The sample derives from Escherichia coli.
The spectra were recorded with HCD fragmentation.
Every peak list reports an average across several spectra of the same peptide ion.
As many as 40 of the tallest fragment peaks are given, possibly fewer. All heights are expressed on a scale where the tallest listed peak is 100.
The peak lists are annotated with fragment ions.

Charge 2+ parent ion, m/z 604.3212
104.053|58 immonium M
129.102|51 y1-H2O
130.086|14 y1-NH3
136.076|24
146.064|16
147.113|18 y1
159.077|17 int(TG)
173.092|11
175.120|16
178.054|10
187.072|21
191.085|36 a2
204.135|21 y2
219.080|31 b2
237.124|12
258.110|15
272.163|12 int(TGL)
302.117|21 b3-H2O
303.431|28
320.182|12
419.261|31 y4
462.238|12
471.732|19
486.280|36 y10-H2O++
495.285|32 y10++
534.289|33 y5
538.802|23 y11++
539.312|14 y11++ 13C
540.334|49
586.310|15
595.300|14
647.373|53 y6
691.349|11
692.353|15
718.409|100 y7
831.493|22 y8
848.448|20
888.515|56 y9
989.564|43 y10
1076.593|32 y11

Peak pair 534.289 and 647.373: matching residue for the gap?
The match is leucine or isoleucine (L/I): gap 113.084, residue mass 113.084.

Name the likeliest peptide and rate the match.
MSTGLALDSKGK (prob. 0.99)